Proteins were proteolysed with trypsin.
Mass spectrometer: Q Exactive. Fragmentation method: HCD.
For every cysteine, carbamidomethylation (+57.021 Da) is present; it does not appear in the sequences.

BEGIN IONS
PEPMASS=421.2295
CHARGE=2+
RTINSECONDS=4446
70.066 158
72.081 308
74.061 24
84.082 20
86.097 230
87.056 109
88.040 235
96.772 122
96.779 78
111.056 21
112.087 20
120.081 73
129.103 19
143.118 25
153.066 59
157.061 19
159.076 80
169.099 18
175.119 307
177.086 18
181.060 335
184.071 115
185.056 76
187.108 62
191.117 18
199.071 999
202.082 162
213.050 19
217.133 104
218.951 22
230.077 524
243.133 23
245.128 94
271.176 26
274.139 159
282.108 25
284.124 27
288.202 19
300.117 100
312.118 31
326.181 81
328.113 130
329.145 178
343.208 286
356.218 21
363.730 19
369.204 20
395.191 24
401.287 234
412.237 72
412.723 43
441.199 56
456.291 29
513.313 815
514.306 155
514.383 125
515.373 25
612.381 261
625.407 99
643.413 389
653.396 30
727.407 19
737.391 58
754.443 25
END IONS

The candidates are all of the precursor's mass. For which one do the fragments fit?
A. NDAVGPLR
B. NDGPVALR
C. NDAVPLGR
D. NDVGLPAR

Selected: D, NDVGLPAR. Count of matched b and y ions: 6 for A, 5 for B, 5 for C and 8 for D.

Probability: 99%
Labelled peaks: 513.313 (y5), 230.077 (b2), 72.081 (immonium V), 175.119 (y1), 343.208 (y3), 612.381 (y6), 88.040 (immonium D), 86.097 (immonium L/I), 329.145 (b3), 202.082 (a2), 70.066 (immonium P), 87.056 (a1), 326.181 (y3-NH3), 312.118 (b3-NH3), 456.291 (y4), 112.087 (immonium R-NH3), 727.407 (y7), 213.050 (b2-NH3), 169.099 (internal PA)